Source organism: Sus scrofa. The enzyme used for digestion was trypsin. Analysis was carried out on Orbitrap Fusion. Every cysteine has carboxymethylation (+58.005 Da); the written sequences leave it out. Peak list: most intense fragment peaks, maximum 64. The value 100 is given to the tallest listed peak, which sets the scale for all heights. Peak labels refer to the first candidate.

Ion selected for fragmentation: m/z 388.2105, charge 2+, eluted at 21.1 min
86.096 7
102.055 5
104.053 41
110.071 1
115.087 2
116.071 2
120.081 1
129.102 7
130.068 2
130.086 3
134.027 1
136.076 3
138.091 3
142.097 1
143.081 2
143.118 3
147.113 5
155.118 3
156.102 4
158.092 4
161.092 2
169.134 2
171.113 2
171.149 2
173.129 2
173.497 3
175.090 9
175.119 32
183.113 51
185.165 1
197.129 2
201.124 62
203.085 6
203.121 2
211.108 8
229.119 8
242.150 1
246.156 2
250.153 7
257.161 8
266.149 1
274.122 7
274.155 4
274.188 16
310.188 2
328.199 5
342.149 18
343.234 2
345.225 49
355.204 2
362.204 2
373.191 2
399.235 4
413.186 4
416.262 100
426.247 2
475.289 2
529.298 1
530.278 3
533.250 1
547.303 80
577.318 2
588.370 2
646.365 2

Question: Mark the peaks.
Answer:
y4: 416.262
y5: 547.303
a2: 201.124
y3: 345.225
imm. M: 104.053
y1: 175.119
b3-H2O: 342.149
y2: 274.188
internal MA-CO: 175.090
b2: 229.119
y2-NH3: 257.161
b2-H2O: 211.108
internal MAA: 274.122
internal MA: 203.085
y3-NH3: 328.199
a1: 102.055
y1-NH3: 158.092
b4-H2O: 413.186
y5++: 274.155
y4-NH3: 399.235
internal AV-CO: 143.118
y5-NH3: 530.278
y6: 646.365
internal AA-CO: 115.087
internal AV: 171.113
internal VMAA: 373.191
internal AA: 143.081
internal AAV: 242.150

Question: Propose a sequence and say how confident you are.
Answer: EVMAAVR
Posterior probability: 99%

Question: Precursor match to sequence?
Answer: The computed m/z is 388.2102; the error is therefore +0.8 ppm.

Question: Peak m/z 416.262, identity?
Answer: m/z 416.262 is assigned as y4, that is, the last 4 residues (AAVR), charge 1+.